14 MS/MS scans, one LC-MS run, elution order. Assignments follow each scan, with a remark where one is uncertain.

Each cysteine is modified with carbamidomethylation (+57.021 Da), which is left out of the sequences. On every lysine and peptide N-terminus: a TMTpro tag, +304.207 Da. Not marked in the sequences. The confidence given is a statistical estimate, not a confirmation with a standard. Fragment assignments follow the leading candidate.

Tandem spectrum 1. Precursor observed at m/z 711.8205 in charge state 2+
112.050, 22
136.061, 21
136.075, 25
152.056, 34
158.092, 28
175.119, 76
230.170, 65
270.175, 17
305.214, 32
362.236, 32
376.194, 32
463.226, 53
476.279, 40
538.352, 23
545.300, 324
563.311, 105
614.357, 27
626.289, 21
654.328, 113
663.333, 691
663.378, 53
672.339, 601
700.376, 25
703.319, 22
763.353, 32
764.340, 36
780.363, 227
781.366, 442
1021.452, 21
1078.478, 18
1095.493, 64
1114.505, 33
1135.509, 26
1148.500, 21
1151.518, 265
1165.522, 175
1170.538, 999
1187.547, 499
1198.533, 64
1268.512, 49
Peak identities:
y1 +R: 175.12
y4 +GGS: 376.19
y5 +S: 463.23
y6 +Y: 626.29
y8 +PG: 780.36
b1 +G: 362.24
b3 +GG: 476.28
y1-NH3: 158.09
b4-H3PO4: 545.30
Imm-Y: 136.08
cleaved tag: 305.21
Peptide: GGGS(ph)PGYSGGSR (secure)
Formula: C49[13C]7H89N16[15N]2O23P | Precursor neutral mass: 1421.626 Da

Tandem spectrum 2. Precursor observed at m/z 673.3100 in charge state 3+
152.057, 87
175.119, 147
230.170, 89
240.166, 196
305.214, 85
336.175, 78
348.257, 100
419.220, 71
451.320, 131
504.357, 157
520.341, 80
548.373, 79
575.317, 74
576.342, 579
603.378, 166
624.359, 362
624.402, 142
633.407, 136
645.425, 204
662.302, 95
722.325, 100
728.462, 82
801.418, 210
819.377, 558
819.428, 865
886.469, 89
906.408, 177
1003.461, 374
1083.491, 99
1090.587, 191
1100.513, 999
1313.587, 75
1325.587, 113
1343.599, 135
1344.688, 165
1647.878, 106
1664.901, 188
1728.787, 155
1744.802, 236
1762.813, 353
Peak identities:
y1 +R: 175.12
y6: 722.33
y7 +P: 819.38
y8 +S: 906.41
y9 +P: 1003.46
y10 +P: 1100.51
b2 +RN(deam): 576.34
y10-NH3: 1083.49
y13-H3PO4: 1343.60
b5-H3PO4: 819.43
cleaved tag: 305.21
Peptide: RN(deam)S(ph)SSPPSPSSMNQR selected as M+1 (probable)
Formula: C71[13C]7H131N24[15N]2O32PS | Precursor neutral mass: 2016.908 Da (M+1 peak)

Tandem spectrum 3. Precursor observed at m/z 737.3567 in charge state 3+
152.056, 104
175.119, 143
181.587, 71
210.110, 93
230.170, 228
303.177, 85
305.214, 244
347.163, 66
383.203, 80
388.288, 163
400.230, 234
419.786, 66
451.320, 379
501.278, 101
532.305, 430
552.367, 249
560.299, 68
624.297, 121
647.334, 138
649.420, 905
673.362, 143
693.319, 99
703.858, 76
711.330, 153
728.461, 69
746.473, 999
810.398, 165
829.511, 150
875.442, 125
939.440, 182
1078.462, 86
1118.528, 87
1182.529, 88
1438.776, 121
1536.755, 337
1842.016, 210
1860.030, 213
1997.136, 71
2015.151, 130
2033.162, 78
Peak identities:
y1 +K: 451.32
y2 +T: 552.37
y3 +P: 649.42
y4 +P: 746.47
b3 +GM(ox)D: 624.30
b4 +S: 711.33
b5 +V: 810.40
b6 +E: 939.44
b9 +AGD: 1182.53
y4-H2O: 728.46
y5-H3PO4: 829.51
b3-CH4SO: 560.30
b4-CH4SO: 647.33
b4-H2O: 693.32
b6-CH4SO: 875.44
b9-CH4SO: 1118.53
cleaved tag: 305.21
Peptide: GM(ox)DSVEAGDTT(ph)PPTK (probable); else GM(ox)DSVEAGDT(ph)TPPTK (outside chance)
Formula: C77[13C]14H151N18[15N]4O36PS | Precursor neutral mass: 2209.048 Da

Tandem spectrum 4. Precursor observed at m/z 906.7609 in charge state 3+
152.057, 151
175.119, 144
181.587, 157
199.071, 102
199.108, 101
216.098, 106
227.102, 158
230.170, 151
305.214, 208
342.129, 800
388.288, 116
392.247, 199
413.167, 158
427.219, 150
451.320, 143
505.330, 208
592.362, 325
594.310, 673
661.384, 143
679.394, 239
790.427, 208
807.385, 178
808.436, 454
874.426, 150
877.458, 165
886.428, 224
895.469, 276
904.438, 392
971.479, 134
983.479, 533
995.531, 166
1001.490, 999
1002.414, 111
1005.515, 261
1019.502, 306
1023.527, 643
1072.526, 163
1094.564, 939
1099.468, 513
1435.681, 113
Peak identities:
y1 +R: 175.12
y5: 594.31
y9: 1002.41
y10 +P: 1099.47
b1 +S: 392.25
b2 +L: 505.33
b3 +S: 592.36
b4 +S: 679.39
b5 +E: 808.44
b6 +S: 895.47
b7 +Q: 1023.53
b8 +A: 1094.56
b11 +PED: 1435.68
y8-H3PO4: 807.39
y9-H3PO4: 904.44
y10-H3PO4: 1001.49
y11-H3PO4: 1072.53
b4-H2O: 661.38
b5-H2O: 790.43
b6-H2O: 877.46
b7-H2O: 1005.52
a7: 995.53
internal PE-CO: 199.11
internal SQ: 216.10
internal PE: 227.10
internal PED: 342.13
internal APED: 413.17
cleaved tag: 305.21
Peptide: SLSSESQAPEDIAPPGSS(ph)PHANR (probable); else SLSSESQAPEDIAPPGS(ph)SPHANR (outside chance)
Formula: C104[13C]7H178N31[15N]2O44P | Precursor neutral mass: 2717.261 Da

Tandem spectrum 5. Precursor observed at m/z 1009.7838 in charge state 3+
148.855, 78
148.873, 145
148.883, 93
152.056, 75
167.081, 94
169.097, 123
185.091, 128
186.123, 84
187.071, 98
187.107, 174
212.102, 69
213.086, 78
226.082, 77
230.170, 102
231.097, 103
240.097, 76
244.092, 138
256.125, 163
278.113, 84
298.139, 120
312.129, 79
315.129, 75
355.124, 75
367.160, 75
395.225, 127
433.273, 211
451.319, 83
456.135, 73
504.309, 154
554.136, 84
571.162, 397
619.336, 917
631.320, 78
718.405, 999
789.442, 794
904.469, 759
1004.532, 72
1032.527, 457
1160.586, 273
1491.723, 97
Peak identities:
y2 +PA: 187.11
b1 +Q: 433.27
b2 +A: 504.31
b3 +D: 619.34
b4 +V: 718.41
b5 +A: 789.44
b6 +D: 904.47
b7 +Q: 1032.53
b8 +Q: 1160.59
b11 +TTE: 1491.72
y2-H2O: 169.10
y3-H3PO4: 256.13
a7: 1004.53
internal AD: 187.07
internal TE-H2O: 213.09
internal TE: 231.10
internal DQ: 244.09
internal PAE: 298.14
internal ADQ: 315.13
Peptide: QADVADQQTTELPAENGETENQS(ph)PA (probable)
Formula: C114[13C]7H193N32[15N]2O54P | Precursor neutral mass: 3026.330 Da

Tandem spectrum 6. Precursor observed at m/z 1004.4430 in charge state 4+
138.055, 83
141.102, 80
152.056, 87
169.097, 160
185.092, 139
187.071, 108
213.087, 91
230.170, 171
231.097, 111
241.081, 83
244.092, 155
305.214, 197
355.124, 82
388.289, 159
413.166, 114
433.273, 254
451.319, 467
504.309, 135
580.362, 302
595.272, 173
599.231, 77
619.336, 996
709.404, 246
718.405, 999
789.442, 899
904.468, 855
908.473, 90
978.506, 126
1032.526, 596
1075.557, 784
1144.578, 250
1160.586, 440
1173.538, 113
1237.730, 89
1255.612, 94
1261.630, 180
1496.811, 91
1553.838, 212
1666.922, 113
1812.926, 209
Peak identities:
y1 +K: 451.32
y2 +E: 580.36
y3 +E: 709.40
y7: 1173.54
b1 +Q: 433.27
b2 +A: 504.31
b3 +D: 619.34
b4 +V: 718.41
b5 +A: 789.44
b6 +D: 904.47
b7 +Q: 1032.53
b8 +Q: 1160.59
b9 +T: 1261.63
y6-H3PO4: 978.51
y7-H3PO4: 1075.56
internal PA-CO: 141.10
internal PA: 169.10
internal SP: 185.09
internal AD: 187.07
internal ET-H2O: 213.09
internal ET: 231.10
internal DQ: 244.09
internal PAEN(deam): 413.17
internal PAEN(deam)GE: 599.23
cleaved tag: 305.21
Peptide: QADVADQQTT(ph)ELPAEN(deam)GETENQSPAS(ph)EEEK (favoured); else QADVADQQTT(ph)ELPAENGETEN(deam)QSPAS(ph)EEEK (outside chance)
Precursor neutral mass: 4013.743 Da

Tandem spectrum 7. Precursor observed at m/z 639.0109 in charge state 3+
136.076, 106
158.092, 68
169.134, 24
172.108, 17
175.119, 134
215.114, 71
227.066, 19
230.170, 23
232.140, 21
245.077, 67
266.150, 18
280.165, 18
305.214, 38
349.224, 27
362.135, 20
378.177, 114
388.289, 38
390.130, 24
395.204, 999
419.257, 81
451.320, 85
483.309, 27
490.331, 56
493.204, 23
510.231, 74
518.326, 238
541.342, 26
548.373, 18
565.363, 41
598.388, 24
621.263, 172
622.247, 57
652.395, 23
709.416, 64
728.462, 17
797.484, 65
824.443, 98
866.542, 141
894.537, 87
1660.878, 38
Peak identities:
y1 +K: 451.32
y2 +N: 565.36
y3 +S: 652.40
y4 +G: 709.42
y5 +D: 824.44
b1 +N: 419.26
b2 +V: 518.33
b4 +PL: 728.46
b5-H3PO4: 797.48
b6-H3PO4: 894.54
a2: 490.33
cleaved tag: 305.21
Peptide: NVPLS(ph)PVDGSNK (secure)
Formula: C68[13C]14H138N17[15N]4O28P | Precursor neutral mass: 1914.011 Da

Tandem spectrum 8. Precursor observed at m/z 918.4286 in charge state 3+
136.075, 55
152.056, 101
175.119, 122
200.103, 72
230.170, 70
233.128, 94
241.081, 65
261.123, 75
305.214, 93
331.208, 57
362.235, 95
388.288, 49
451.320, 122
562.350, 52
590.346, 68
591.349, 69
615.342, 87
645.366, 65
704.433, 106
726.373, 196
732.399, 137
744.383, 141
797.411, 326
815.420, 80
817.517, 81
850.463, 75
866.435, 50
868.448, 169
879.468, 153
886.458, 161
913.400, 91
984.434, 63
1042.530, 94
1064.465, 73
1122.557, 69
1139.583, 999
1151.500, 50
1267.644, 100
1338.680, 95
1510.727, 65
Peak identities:
y1 +R: 175.12
y3 +GV: 331.21
y6 +QSV: 645.37
y7 +S: 732.40
y8 +F: 879.47
y9 +Y: 1042.53
y10 +P: 1139.58
y11 +Q: 1267.64
y12 +A: 1338.68
y14 +GD: 1510.73
b1 +G: 362.24
b6: 913.40
b7 +A: 984.43
y10-NH3: 1122.56
b4-H3PO4: 615.34
b5-H3PO4: 744.38
b6-H3PO4: 815.42
b7-H3PO4: 886.46
internal AQ: 200.10
internal PY-CO: 233.13
internal PY: 261.12
Imm-Y: 136.08
cleaved tag: 305.21
Peptide: GPSS(ph)EAAQEGDAQPYFSQSVGVR selected as M+2 (uncertain); else GPS(ph)SEAAQEGDAQPYFSQSVGVR selected as M+2 (uncertain)
Precursor neutral mass: 2752.264 Da (M+2 peak)

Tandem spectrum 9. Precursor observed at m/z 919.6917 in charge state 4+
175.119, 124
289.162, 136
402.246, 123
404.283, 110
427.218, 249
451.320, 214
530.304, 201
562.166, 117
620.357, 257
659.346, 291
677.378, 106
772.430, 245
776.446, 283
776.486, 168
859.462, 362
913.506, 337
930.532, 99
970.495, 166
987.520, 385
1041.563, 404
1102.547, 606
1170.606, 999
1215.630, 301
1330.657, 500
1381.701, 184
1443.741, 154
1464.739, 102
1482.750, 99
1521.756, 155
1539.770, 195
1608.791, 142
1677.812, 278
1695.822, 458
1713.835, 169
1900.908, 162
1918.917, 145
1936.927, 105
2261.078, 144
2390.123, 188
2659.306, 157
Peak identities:
y1 +R: 175.12
y2 +N: 289.16
y3 +L: 402.25
y4 +Q: 530.30
y5 +E: 659.35
y6 +I: 772.43
y7 +S: 859.46
y8 +Q: 987.52
y9 +D: 1102.55
y10 +I: 1215.63
y11 +D: 1330.66
y12 +L: 1443.74
b1 +V: 404.28
b3 +TN(deam): 620.36
b4 +G: 677.38
b5 +V: 776.45
b6 +H: 913.51
b7 +Q: 1041.56
b8 +E: 1170.61
b10 +PN: 1381.70
y8-NH3: 970.50
b11-H3PO4: 1464.74
b12-H3PO4: 1521.76
b13-H3PO4: 1608.79
b14-H3PO4: 1695.82
b17-H3PO4: 1936.93
internal PTLD: 427.22
Peptide: VTN(deam)GVHQEPNT(ph)GSSPGSPTLDIDQSIEQLNR (probable)
Formula: C144[13C]7H245N42[15N]2O60P | Precursor neutral mass: 3674.738 Da

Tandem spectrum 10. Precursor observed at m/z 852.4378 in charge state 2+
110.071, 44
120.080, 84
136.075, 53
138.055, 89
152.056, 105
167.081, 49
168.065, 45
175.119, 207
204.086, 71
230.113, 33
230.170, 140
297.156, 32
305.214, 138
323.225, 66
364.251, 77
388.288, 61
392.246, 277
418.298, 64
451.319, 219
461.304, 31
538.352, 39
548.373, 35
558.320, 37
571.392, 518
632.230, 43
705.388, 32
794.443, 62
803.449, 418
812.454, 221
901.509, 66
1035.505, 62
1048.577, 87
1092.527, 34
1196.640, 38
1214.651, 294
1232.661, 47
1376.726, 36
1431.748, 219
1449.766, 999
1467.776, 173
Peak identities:
y1 +R: 175.12
y5: 571.39
y9: 901.51
y10 +F: 1048.58
b1 +S: 392.25
y12-H3PO4: 1214.65
b3-H3PO4: 558.32
b4-H3PO4: 705.39
b8-H3PO4: 1035.51
b9-H3PO4: 1092.53
a1: 364.25
a2: 461.30
precursor-H3PO4^2: 803.45
Imm-F: 120.08
cleaved tag: 305.21
Peptide: SPS(ph)FGTGDGLLLR (probable); else S(ph)PSFGTGDGLLLR (outside chance)
Formula: C66[13C]7H120N17[15N]2O25P | Precursor neutral mass: 1702.861 Da

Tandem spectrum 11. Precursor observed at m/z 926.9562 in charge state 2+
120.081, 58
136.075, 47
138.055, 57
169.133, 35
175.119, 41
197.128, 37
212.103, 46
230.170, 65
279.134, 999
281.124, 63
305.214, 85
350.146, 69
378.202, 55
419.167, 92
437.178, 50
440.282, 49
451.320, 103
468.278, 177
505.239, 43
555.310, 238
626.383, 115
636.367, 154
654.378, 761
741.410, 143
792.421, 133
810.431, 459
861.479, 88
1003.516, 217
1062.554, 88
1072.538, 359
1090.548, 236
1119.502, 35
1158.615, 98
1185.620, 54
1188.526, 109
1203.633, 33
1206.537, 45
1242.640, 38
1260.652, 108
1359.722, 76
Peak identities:
y2 +PY: 279.13
y3 +V: 378.20
b1 +Y: 468.28
b2 +S: 555.31
b3 +V: 654.38
b4 +S: 741.41
b7 +S(ph)PN: 1119.50
b8 +S: 1206.54
b3-H2O: 636.37
b5-H3PO4: 810.43
b8-H2O: 1188.53
a1: 440.28
a3: 626.38
internal VP-CO: 169.13
internal VP: 197.13
internal PN: 212.10
Imm-Y: 136.08
cleaved tag: 305.21
Peptide: YSVSS(ph)PNSLGVVPY (secure)
Formula: C75[13C]7H127N16[15N]2O28P | Precursor neutral mass: 1851.898 Da

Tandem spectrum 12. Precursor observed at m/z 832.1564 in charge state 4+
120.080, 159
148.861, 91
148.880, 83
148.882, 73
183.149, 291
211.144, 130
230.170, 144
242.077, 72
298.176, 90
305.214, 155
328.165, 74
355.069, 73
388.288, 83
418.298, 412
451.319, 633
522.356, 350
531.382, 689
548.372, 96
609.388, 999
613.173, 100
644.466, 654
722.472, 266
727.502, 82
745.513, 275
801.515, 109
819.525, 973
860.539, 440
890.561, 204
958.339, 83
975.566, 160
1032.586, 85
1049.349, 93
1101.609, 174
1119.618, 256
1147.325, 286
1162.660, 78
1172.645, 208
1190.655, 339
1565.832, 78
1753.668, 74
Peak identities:
y1 +K: 451.32
y2 +A: 522.36
y3 +S: 609.39
y4 +L: 722.47
y5 +P: 819.53
y6 +A: 890.56
b1 +L: 418.30
b2 +I: 531.38
b3 +L: 644.47
b4 +T: 745.51
b5 +D: 860.54
b6 +N(deam): 975.57
b7 +G: 1032.59
y5-H2O: 801.52
b4-H2O: 727.50
b8-H3PO4: 1101.61
b9-H3PO4: 1172.65
internal PL-CO: 183.15
internal PL: 211.14
internal PLS: 298.18
Imm-F: 120.08
cleaved tag: 305.21
Peptide: LILTDN(deam)GS(ph)APTFCSDDEDVAPLSAK (probable)
Formula: C128[13C]14H228N29[15N]4O53PS | Precursor neutral mass: 3324.596 Da

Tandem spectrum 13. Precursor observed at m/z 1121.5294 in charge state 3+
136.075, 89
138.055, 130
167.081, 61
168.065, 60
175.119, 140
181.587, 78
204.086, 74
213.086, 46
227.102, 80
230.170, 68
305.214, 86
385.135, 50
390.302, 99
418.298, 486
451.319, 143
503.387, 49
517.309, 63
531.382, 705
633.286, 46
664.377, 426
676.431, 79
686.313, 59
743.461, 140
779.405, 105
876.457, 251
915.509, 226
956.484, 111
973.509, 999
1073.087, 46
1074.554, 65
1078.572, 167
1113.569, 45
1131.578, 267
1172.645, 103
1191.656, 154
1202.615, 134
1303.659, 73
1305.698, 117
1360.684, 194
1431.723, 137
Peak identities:
y1 +R: 175.12
y5: 517.31
y6 +F: 664.38
y7 +D: 779.41
y8 +P: 876.46
y9 +P: 973.51
y10 +T: 1074.55
y11 +G: 1131.58
y12 +A: 1202.62
y13 +T: 1303.66
y14 +G: 1360.68
y15 +A: 1431.72
b1 +L: 418.30
b2 +L: 531.38
y9-NH3: 956.48
y11-H2O: 1113.57
a1: 390.30
a2: 503.39
internal PD: 213.09
Imm-Y: 136.08
cleaved tag: 305.21
Peptide: LLPNGDY(ph)LNM(ox)SPSEAGTAGTPPDFSAALR (uncertain); else LLPNGDYLNM(ox)S(ph)PSEAGTAGTPPDFSAALR (uncertain); else LLPNGDYLNM(ox)SPS(ph)EAGTAGTPPDFSAALR (outside chance)
Precursor neutral mass: 3361.566 Da

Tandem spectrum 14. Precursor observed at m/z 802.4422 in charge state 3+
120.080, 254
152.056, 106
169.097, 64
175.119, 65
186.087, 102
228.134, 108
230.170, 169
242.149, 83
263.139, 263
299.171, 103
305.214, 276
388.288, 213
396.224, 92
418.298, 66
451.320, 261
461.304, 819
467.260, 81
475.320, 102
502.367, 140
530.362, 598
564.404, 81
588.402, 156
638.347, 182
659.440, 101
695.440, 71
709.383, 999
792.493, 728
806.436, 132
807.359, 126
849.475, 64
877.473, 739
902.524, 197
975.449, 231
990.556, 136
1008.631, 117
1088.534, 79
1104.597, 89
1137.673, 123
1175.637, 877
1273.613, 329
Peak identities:
y2 +PF: 263.14
y3 +K: 695.44
y4 +P: 792.49
b4: 807.36
b6 +PA: 975.45
b7 +I: 1088.53
b9 +NA: 1273.61
b3-H3PO4: 638.35
b4-H3PO4: 709.38
b5-H3PO4: 806.44
b6-H3PO4: 877.47
b7-H3PO4: 990.56
b8-H3PO4: 1104.60
b9-H3PO4: 1175.64
internal AP: 169.10
internal NA: 186.09
internal IN: 228.13
internal IQ: 242.15
internal AIN: 299.17
internal PAIN: 396.22
internal PAINA: 467.26
internal PK-CO: 502.37
internal PK: 530.36
Imm-F: 120.08
cleaved tag: 305.21
Peptide: TYS(ph)APAINAIQVPKPF (probable); else T(ph)YSAPAINAIQVPKPF (outside chance)
Formula: C97[13C]14H176N21[15N]4O31P | Precursor neutral mass: 2404.305 Da

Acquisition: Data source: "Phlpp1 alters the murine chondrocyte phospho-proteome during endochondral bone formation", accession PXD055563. The sample was obtained from Mus musculus. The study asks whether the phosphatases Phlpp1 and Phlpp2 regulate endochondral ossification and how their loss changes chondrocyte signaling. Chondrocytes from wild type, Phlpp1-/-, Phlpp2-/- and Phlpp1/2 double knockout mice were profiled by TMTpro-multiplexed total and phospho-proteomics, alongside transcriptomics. The sample: material: chondrocytes; extract: phosphopeptide enriched (Fe-NTA); fraction: 10. The protease used was trypsin. Spectra from Orbitrap Fusion Lumos.